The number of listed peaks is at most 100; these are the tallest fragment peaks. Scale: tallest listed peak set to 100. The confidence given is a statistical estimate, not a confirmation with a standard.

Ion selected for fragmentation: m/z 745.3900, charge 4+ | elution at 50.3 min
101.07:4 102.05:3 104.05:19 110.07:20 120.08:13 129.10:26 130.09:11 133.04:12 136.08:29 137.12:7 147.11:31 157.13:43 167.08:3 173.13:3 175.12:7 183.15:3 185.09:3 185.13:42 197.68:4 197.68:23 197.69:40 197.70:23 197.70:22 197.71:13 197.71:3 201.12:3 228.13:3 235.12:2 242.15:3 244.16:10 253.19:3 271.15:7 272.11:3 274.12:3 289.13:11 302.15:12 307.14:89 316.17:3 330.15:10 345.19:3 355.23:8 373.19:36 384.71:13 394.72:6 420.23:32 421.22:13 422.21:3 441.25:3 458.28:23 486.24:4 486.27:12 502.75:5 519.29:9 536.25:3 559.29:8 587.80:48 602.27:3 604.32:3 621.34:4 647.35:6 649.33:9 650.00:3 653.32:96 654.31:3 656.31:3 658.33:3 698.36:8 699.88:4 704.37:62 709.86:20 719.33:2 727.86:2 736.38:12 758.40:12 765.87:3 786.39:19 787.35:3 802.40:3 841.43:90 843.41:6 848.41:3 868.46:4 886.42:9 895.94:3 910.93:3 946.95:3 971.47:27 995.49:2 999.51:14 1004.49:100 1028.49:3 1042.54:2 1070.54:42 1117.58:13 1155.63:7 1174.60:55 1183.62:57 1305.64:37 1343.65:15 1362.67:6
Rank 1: [Gln->pyro-Glu]-QKFGELVMTKESKALMGLYHGQVLC[Carbamidomethyl]K
Confidence: very likely, 90%
Calculated monoisotopic mass: 2977.5228 Da
Precursor mass error: +2.7 ppm
Matched intensity: 65%
Backbone bonds with an ion: 12 of 25
Protein match: Trifunctional enzyme subunit alpha, mitochondrial (HADHA, P40939)
Position in protein: 325-350
Matched peaks: y1 (147.11); y2 (307.14); y3 (420.23); y4 (519.29); y5 (647.35); y6 (704.37); y7 (841.43); y7++ (421.22); y8 (1004.49); y8++ (502.75); y9 (1117.58); y9++ (559.29); y10 (1174.60); y10++ (587.80); y11 (1305.64); y11++ (653.32); y12++ (709.86); y1-H2O (129.10); y1-NH3 (130.09); y2-H2O (289.13); b12-H2O (1343.65); b13-H2O++ (736.38); internal AL-CO (157.13); internal AL (185.13); internal QV (228.13); internal LC[Carbamidomethyl] (274.12); internal LMG (302.15); internal ALM (316.17); internal VLC[Carbamidomethyl] (373.19); internal HGQV (422.21); imm. Q (101.07); imm. E (102.05); imm. M (104.05); imm. H (110.07); imm. F (120.08); imm. C(cam) (133.04); imm. Y (136.08)

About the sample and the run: Source organism: Homo sapiens. The sample: strain: HEK293; material: cells; method: SILAC labelling; fraction: 04. Peptide fragmentation: HCD.